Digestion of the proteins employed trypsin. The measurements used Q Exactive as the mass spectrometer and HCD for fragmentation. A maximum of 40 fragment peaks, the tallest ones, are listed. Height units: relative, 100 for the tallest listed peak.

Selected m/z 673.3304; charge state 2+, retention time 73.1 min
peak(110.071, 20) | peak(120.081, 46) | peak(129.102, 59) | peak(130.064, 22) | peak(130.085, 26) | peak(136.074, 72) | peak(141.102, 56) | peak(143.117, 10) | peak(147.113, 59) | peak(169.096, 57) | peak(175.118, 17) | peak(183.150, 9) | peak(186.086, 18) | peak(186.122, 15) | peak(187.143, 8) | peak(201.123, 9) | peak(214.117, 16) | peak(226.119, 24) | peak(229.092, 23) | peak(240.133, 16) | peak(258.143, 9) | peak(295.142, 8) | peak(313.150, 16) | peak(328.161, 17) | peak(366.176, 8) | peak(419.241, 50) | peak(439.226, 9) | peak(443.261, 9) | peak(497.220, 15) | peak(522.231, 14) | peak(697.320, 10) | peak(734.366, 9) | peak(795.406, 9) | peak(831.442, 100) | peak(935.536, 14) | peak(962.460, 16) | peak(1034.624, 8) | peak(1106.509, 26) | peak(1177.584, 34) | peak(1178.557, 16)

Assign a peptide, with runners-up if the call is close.
#1 APAGSMPSIDFPR | 99%

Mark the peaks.
831.442: y7
169.096: b2
141.102: a2
419.241: y3
120.081: immonium F
1177.584: y11
1106.509: y10
226.119: int PAG
175.118: y1
962.460: y8
240.133: b3
313.150: int PAGS
497.220: b6-H2O
201.123: int SI
734.366: y6
366.176: b5-H2O

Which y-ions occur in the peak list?
y1, y3, y6, y7, y8, y10 and y11.

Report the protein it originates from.
Serine/threonine protein kinase KIN1 (KIN1, P13185), residues 875 to 887.

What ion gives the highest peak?
The peak at m/z 831.442 comes from y7, that is, the last 7 residues (PSIDFPR), charge 1+.

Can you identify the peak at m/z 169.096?
m/z 169.096 represents b2, namely the first 2 residues (AP), charge 1+.